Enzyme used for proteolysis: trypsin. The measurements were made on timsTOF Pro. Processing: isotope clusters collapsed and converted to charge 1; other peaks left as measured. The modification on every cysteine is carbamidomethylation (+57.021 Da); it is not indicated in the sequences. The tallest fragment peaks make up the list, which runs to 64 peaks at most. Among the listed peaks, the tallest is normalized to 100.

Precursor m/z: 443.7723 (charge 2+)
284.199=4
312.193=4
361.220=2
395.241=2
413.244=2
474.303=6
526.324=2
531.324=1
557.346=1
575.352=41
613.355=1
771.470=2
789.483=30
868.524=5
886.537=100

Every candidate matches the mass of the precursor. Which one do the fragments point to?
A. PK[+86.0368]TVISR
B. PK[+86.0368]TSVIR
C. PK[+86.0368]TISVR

Candidate C: PK[+86.0368]TISVR.

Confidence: fairly high, 90%
Marked peaks:
* 284.199 = a2+
* 312.193 = b2+
* 361.220 = y3+
* 395.241 = y6++
* 413.244 = b3+
* 474.303 = y4+
* 526.324 = b4+
* 557.346 = y5-H2O+
* 575.352 = y5+
* 613.355 = b5+
* 771.470 = y6-H2O+
* 789.483 = y6+
* 886.537 = precursor+